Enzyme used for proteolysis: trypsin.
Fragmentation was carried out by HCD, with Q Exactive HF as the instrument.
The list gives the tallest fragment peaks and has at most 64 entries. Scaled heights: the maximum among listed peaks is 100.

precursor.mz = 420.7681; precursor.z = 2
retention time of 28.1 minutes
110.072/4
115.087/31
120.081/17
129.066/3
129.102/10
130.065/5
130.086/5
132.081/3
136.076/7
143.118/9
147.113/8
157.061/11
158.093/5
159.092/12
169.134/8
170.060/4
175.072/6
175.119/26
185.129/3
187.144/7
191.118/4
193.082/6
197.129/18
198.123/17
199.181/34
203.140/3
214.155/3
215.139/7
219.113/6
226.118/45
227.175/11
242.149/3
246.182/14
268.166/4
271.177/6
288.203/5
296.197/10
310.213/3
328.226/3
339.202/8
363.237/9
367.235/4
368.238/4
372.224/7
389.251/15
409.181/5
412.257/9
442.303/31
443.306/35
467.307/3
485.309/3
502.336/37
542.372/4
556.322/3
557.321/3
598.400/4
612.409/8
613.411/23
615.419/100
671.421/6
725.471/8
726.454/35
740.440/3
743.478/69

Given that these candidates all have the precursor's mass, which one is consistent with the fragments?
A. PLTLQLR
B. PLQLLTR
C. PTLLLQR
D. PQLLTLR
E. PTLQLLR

Result: D, PQLLTLR. b and y ions matched in the spectrum: 3 for A, 5 for B, 2 for C, 8 for D and 3 for E.

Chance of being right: 99%
Interpreted peaks: 175.12 y1; 288.20 y2; 389.25 y3; 502.34 y4; 615.42 y5; 743.48 y6; 226.12 b2; 339.20 b3; 158.09 y1-NH3; 271.18 y2-NH3; 372.22 y3-NH3; 485.31 y4-NH3; 725.47 y6-H2O; 726.45 y6-NH3; 363.24 y6-H2O^2+; 198.12 a2; 412.26 p-NH3^2+; 187.14 LT-CO internal; 197.13 LT-H2O internal; 199.18 LL-CO internal; 214.16 QL-CO internal; 215.14 LT internal; 227.18 LL internal; 242.15 QL internal; 310.21 LLT-H2O internal; 328.23 LLT internal